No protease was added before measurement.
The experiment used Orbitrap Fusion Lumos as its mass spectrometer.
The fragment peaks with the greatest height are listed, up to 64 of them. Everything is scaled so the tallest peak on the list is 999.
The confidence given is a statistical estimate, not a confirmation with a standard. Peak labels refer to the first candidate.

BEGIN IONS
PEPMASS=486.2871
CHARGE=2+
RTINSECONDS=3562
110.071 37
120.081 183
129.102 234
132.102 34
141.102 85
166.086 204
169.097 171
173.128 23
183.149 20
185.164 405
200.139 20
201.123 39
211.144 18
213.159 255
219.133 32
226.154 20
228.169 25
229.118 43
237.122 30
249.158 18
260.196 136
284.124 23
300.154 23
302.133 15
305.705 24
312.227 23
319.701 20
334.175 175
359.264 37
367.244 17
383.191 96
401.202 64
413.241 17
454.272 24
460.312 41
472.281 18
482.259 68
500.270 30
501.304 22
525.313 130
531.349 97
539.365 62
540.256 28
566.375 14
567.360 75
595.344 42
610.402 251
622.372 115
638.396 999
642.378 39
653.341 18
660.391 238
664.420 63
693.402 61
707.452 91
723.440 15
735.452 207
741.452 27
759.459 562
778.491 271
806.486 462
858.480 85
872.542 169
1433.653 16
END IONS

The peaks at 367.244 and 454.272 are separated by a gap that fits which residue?
The separation is 87.028, consistent with serine (S) at residue mass 87.032.

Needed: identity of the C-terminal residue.
F = phenylalanine.

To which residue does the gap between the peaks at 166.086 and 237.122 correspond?
Gap 71.036: alanine (A), residue mass 71.037.

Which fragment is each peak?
[(166.086, "y1"), (237.122, "y2"), (334.175, "y3"), (858.480, "y8"), (211.144, "b2"), (367.244, "b3"), (454.272, "b4"), (567.360, "b5"), (638.396, "b6"), (319.701, "b6^2"), (735.452, "b7"), (806.486, "b8"), (183.149, "a2"), (539.365, "a5"), (610.402, "a6"), (707.452, "a7"), (778.491, "a8"), (525.313, "int PRSLA"), (120.081, "immonium F")]

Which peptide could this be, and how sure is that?
LPRSLAPAF (0.99)
Probable co-eluting peptide: VLVEATVKL, charge 2, m/z 486.31; its peaks: y1 132.102, b2 213.159, y2 260.196, b3 312.227, y3 359.264, y4 460.312, y5 531.349, y6 660.391, y7 759.459, y8 872.542